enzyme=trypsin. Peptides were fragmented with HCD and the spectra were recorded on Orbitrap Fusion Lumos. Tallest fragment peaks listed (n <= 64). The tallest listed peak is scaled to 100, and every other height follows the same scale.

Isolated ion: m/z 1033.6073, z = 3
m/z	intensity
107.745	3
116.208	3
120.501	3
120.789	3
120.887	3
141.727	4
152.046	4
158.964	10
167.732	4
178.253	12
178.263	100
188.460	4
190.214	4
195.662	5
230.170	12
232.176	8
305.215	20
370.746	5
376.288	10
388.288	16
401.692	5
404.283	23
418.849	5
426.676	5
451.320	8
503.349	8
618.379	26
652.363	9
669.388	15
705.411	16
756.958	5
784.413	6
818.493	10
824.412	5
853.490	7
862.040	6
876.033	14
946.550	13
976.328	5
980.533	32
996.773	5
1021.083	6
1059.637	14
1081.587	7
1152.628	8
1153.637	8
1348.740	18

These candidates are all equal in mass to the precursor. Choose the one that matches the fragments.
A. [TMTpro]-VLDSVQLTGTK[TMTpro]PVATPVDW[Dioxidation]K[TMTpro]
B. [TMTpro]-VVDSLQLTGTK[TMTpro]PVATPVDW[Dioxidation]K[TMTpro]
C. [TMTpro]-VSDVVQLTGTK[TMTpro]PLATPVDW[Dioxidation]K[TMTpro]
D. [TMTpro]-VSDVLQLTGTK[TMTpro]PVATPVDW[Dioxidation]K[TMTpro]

(B)
The number of matched b and y ions is 12 for A, 15 for B, 8 for C and 13 for D.

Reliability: 90%
Annotation:
305.215 intact tag
376.288 a(1)
404.283 b(1)
451.320 y(1)
503.349 b(2)
618.379 b(3)
652.363 y(2)-NH3
669.388 y(2)
705.411 b(4)
784.413 y(3)
818.493 b(5)
876.033 b(11)²⁺
946.550 b(6)
980.533 y(5)
1059.637 b(7)
1081.587 y(6)
1152.628 y(7)
1153.637 y(7) 13C
1348.740 y(9)